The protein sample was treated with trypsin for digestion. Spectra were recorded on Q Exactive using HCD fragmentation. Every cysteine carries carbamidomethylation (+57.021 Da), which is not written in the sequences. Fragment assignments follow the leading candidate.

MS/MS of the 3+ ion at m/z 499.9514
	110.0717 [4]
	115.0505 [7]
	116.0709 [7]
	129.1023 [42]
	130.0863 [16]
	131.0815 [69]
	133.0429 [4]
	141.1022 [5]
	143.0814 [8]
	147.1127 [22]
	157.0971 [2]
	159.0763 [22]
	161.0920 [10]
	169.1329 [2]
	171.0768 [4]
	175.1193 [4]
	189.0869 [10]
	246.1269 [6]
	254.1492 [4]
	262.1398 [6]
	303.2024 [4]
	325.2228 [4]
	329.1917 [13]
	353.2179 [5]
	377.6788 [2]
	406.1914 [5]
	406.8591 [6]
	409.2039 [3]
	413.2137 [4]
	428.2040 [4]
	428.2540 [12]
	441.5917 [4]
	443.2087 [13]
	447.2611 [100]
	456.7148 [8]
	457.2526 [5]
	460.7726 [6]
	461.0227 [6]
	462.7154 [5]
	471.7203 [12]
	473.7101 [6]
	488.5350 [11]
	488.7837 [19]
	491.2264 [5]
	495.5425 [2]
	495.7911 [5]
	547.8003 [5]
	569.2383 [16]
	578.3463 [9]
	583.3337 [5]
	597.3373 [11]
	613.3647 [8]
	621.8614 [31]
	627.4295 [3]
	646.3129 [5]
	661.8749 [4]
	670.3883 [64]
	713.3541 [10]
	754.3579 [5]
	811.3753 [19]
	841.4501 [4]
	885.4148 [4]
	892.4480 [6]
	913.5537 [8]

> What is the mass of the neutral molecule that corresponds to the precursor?
1496.832 Da [(m/z − 1.00728) × 3].

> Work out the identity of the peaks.
y1-H2O = 129.1023 | y1-NH3 = 130.0863 | a2 = 131.0815 | y1 = 147.1127 | b2 = 159.0763 | internal PVG = 254.1492 | y3 = 303.2024 | internal KPV = 325.2228 | internal PVGV = 353.2179 | y12 3+ = 447.2611 | y10 2+ = 578.3463 | y11 2+ = 621.8614 | y12-NH3 2+ = 661.8749 | y12 2+ = 670.3883 | internal PSK[+114.0429]SQA = 713.3541 | y9 = 913.5537

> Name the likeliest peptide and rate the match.
SAPSK[+114.0429]SQAKPVGVK
Match confidence: 95%